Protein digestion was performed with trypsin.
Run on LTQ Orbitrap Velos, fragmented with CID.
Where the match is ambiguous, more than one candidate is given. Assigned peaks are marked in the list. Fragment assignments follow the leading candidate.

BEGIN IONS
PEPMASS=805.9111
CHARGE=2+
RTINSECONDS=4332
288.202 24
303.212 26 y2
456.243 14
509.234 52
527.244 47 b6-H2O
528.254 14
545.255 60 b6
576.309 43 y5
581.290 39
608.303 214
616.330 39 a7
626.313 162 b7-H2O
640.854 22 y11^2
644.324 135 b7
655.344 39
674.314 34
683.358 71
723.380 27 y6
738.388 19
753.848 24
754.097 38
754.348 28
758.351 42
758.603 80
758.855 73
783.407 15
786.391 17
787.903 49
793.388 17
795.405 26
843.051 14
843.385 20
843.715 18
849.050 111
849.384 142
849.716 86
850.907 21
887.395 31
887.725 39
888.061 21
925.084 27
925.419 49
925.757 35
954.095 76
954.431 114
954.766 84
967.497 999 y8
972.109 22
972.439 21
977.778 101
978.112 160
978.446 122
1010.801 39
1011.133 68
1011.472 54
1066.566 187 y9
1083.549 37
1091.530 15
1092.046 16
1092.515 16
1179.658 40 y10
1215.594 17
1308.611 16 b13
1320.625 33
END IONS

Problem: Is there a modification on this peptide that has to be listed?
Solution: The answer is no.

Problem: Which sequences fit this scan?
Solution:
1. GGESTLVPFFGSEKR, probability 0.99

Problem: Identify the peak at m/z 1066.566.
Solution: The m/z 1066.566 peak is y9, meaning the last 9 residues (VPFFGSEKR), charge 1+.

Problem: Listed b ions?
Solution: b6, b7 and b13.

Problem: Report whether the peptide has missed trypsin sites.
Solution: n = 1; after K14.

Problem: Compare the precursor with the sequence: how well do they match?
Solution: Since the calculated m/z is 805.9123, the error works out to -1.5 ppm.